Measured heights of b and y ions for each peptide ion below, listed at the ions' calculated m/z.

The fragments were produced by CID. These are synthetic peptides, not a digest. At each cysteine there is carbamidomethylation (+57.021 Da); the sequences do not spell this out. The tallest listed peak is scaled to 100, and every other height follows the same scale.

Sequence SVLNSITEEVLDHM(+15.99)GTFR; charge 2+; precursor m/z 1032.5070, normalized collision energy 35
  322.187 [7] (y2)
  414.235 [4] (b4)
  423.235 [2] (y3)
  480.257 [23] (y4)
  501.267 [10] (b5)
  546.269 [2] (y9(2+))
  610.790 [4] (y10(2+))
  614.351 [8] (b6)
  627.292 [33] (y5)
  675.311 [5] (y11(2+))
  719.365 [8] (b13(2+))
  725.835 [11] (y12(2+))
  764.351 [100] (y6)
  782.377 [7] (y13(2+))
  792.882 [8] (b14(2+))
  821.393 [1] (b15(2+))
  825.893 [11] (y14(2+))
  844.441 [15] (b8)
  879.378 [83] (y7)
  882.915 [19] (y15(2+))
  939.457 [57] (y16(2+))
  945.451 [7] (b17(2+))
  973.484 [16] (b9)
  992.462 [89] (y8)
  1072.552 [21] (b10)
  1091.530 [39] (y9)
  1185.636 [15] (b11)
  1220.573 [45] (y10)
  1300.663 [31] (b12)
  1349.615 [21] (y11)
  1437.722 [23] (b13)
  1450.663 [78] (y12)
  1563.747 [14] (y13)
  1584.757 [14] (b14)
  1641.779 [5] (b15)
  1650.779 [9] (y14)
  1742.827 [1] (b16)
  1764.822 [5] (y15)
  1877.906 [1] (y16)
  1889.895 [11] (b17)

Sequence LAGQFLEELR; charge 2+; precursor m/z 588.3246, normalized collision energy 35
  175.119 [4] (y1)
  185.128 [13] (b2)
  242.150 [3] (b3)
  288.203 [20] (y2)
  330.190 [1] (y5(2+))
  370.208 [18] (b4)
  403.724 [1] (y6(2+))
  417.246 [24] (y3)
  467.753 [6] (y7(2+))
  496.264 [18] (y8(2+))
  517.277 [19] (b5)
  531.783 [16] (y9(2+))
  546.288 [54] (y4)
  630.361 [14] (b6)
  659.372 [63] (y5)
  759.404 [8] (b7)
  806.441 [100] (y6)
  888.446 [10] (b8)
  934.499 [8] (y7)
  991.521 [76] (y8)
  1001.530 [8] (b9)
  1062.558 [9] (y9)

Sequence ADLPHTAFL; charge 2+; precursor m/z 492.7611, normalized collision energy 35
  187.071 [12] (b2)
  279.170 [41] (y2)
  300.155 [21] (b3)
  318.161 [1] (b6(2+))
  343.187 [1] (y6(2+))
  350.207 [2] (y3)
  353.680 [1] (b7(2+))
  397.208 [2] (b4)
  399.729 [70] (y7(2+))
  427.214 [56] (b8(2+))
  451.255 [5] (y4)
  457.243 [4] (y8(2+))
  534.267 [8] (b5)
  588.314 [5] (y5)
  635.315 [5] (b6)
  685.367 [100] (y6)
  706.352 [44] (b7)
  798.451 [34] (y7)
  853.420 [100] (b8)
  913.478 [3] (y8)

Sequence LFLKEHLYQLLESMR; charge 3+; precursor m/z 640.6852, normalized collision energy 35
  197.099 [1] (y3(2+))
  261.160 [18] (b2)
  306.159 [3] (y2)
  316.194 [1] (b5(2+))
  318.163 [1] (y5(2+))
  374.244 [5] (b3)
  384.724 [3] (b6(2+))
  393.191 [24] (y3)
  441.266 [9] (b7(2+))
  502.339 [2] (b4)
  520.266 [8] (y8(2+))
  522.234 [55] (y4)
  576.808 [5] (y9(2+))
  586.827 [40] (b9(2+))
  631.381 [15] (b5)
  635.318 [38] (y5)
  643.369 [3] (b10(2+))
  645.337 [2] (y10(2+))
  699.911 [19] (b11(2+))
  709.858 [5] (y11(2+))
  748.402 [49] (y6)
  764.432 [16] (b12(2+))
  768.440 [20] (b6)
  773.906 [27] (y12(2+))
  807.948 [3] (b13(2+))
  830.448 [100] (y13(2+))
  873.468 [4] (b14(2+))
  876.461 [37] (y7)
  881.524 [15] (b7)
  903.982 [7] (y14(2+))
  1039.524 [17] (y8)
  1044.588 [8] (b8)
  1152.608 [3] (y9)
  1172.646 [2] (b9)
  1285.730 [1] (b10)
  1289.667 [1] (y10)
  1398.814 [1] (b11)
  1418.710 [1] (y11)
  1527.857 [1] (b12)

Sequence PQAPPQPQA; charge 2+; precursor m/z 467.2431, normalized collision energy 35
  218.114 [1] (y2)
  226.119 [11] (b2)
  297.156 [14] (b3)
  315.166 [86] (y3)
  394.208 [3] (b4)
  443.225 [2] (y4)
  491.261 [1] (b5)
  540.278 [2] (y5)
  619.320 [100] (b6)
  637.330 [15] (y6)
  708.367 [1] (y7)
  716.373 [2] (b7)
  836.426 [1] (y8)
  844.431 [1] (b8)

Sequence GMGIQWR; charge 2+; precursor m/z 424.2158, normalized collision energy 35
  175.119 [5] (y1)
  189.069 [21] (b2)
  246.091 [7] (b3)
  301.674 [1] (y4(2+))
  330.185 [10] (y5(2+))
  359.175 [27] (b4)
  361.198 [21] (y2)
  487.233 [9] (b5)
  489.257 [60] (y3)
  602.341 [8] (y4)
  659.362 [100] (y5)
  673.313 [6] (b6)

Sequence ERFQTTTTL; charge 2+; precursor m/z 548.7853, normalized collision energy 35
  233.150 [63] (y2)
  281.143 [1] (b4(2+))
  286.151 [16] (b2)
  331.666 [1] (b5(2+))
  334.197 [24] (y3)
  382.190 [2] (b6(2+))
  432.714 [11] (b7(2+))
  433.219 [11] (b3)
  435.245 [22] (y4)
  483.238 [81] (b8(2+))
  536.293 [30] (y5)
  561.278 [40] (b4)
  662.326 [45] (b5)
  664.351 [4] (y6)
  763.373 [54] (b6)
  811.420 [20] (y7)
  864.421 [100] (b7)
  965.469 [34] (b8)
  967.521 [1] (y8)

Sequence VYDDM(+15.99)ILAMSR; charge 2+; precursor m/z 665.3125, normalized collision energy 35
  262.151 [22] (y2)
  263.139 [15] (b2)
  289.160 [1] (y5(2+))
  378.166 [8] (b3)
  393.191 [42] (y3)
  419.220 [1] (y7(2+))
  464.229 [76] (y4)
  493.193 [9] (b4)
  534.247 [4] (y9(2+))
  577.313 [52] (y5)
  615.778 [31] (y10(2+))
  640.228 [10] (b5)
  690.397 [21] (y6)
  753.312 [22] (b6)
  837.432 [17] (y7)
  866.396 [34] (b7)
  937.434 [23] (b8)
  952.459 [24] (y8)
  1067.486 [100] (y9)
  1068.474 [53] (b9)
  1155.506 [3] (b10)
  1230.549 [4] (y10)

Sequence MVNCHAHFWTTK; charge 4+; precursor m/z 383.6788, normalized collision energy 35
  147.113 [2] (y1)
  175.108 [1] (y3(2+))
  231.116 [2] (b2)
  248.160 [1] (y2)
  268.147 [1] (y4(2+))
  284.120 [1] (b7(3+))
  321.628 [1] (b5(2+))
  333.143 [1] (b8(3+))
  341.682 [8] (y5(2+))
  343.175 [1] (y8(3+))
  345.159 [1] (b3)
  349.208 [4] (y3)
  357.147 [1] (b6(2+))
  395.169 [1] (b9(3+))
  396.519 [1] (y9(3+))
  410.211 [1] (y6(2+))
  425.676 [4] (b7(2+))
  428.852 [4] (b10(3+))
  434.533 [36] (y10(3+))
  445.730 [2] (y7(2+))
  462.534 [3] (b11(3+))
  467.556 [100] (y11(3+))
  499.210 [1] (b8(2+))
  505.190 [1] (b4)
  514.259 [2] (y8(2+))
  535.287 [3] (y4)
  592.250 [1] (b9(2+))
  594.274 [5] (y9(2+))
  642.774 [1] (b10(2+))
  651.296 [5] (y10(2+))
  682.356 [1] (y5)
  693.298 [1] (b11(2+))
  713.286 [1] (b6)
  819.415 [1] (y6)
  850.345 [1] (b7)
  890.452 [1] (y7)
  997.413 [1] (b8)
  1027.511 [1] (y8)

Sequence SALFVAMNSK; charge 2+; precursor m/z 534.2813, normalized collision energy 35
  159.076 [3] (b2)
  234.145 [3] (y2)
  272.160 [31] (b3)
  325.171 [2] (y6(2+))
  348.188 [38] (y3)
  398.705 [4] (y7(2+))
  419.229 [53] (b4)
  455.247 [54] (y8(2+))
  479.228 [53] (y4)
  518.297 [76] (b5)
  550.265 [100] (y5)
  589.334 [41] (b6)
  649.334 [85] (y6)
  720.375 [25] (b7)
  796.402 [76] (y7)
  834.418 [8] (b8)
  909.486 [30] (y8)
  921.450 [14] (b9)

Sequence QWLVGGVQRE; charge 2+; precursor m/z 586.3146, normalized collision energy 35
  304.162 [8] (y2)
  315.145 [9] (b2)
  323.169 [1] (y6(2+))
  372.704 [3] (y7(2+))
  428.229 [12] (b3)
  429.246 [9] (y8(2+))
  432.220 [16] (y3)
  512.788 [10] (b9(2+))
  522.285 [2] (y9(2+))
  527.298 [10] (b4)
  531.289 [4] (y4)
  584.319 [1] (b5)
  588.310 [1] (y5)
  641.341 [1] (b6)
  645.331 [100] (y6)
  740.409 [3] (b7)
  744.400 [33] (y7)
  857.484 [19] (y8)
  868.468 [2] (b8)
  1024.569 [1] (b9)
  1043.563 [1] (y9)